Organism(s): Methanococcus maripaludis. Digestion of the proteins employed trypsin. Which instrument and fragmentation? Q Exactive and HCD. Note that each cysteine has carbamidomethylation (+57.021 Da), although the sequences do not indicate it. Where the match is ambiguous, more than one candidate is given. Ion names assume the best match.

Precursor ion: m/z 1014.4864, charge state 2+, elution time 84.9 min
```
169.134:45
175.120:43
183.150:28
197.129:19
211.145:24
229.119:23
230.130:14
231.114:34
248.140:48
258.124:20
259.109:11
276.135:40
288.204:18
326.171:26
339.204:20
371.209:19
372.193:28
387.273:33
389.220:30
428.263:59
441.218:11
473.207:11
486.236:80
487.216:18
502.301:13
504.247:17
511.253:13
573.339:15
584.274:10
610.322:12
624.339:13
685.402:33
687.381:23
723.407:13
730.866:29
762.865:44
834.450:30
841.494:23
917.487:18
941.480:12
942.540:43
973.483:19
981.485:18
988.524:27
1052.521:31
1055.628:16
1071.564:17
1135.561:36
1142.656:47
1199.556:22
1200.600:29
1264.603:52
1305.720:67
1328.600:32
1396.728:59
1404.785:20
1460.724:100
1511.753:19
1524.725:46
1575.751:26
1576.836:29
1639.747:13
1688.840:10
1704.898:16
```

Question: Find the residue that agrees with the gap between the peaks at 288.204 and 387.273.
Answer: Gap: 99.069 | Match: valine (V) | Residue mass: 99.068

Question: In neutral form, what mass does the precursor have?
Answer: 2026.958 Da, i.e. (m/z − 1.00728) × 2.

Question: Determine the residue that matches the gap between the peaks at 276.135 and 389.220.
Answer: They sit 113.085 apart, and that matches leucine or isoleucine (L/I) (residue mass 113.084).

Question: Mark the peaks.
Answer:
y1 175.12
a2 248.14
b2-H2O 258.12
b2-NH3 259.11
b2 276.14
y2 288.20
LDP internal 326.17
b3-H2O 371.21
b3-NH3 372.19
y3 387.27
b3 389.22
PVEM[Oxidation] internal 473.21
b4-H2O 486.24
b4-NH3 487.22
y4 502.30
b4 504.25
y5 573.34
b5-NH3 584.27
y6 687.38
y13-CH4SO++ 730.87
y13++ 762.87
y7 834.45
y8-CH4SO 917.49
y8 981.49
y9-CH4SO 988.52
y9 1052.52
y10-CH4SO 1135.56
y10 1199.56
y11-CH4SO 1264.60
y11 1328.60
y13-CH4SO 1460.72
y13 1524.73
y14-CH4SO 1575.75
y14 1639.75
y15-CH4SO 1688.84

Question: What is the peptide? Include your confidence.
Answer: {"QFLDPVEM[Oxidation]AM[Oxidation]FNADVIR": "99%"}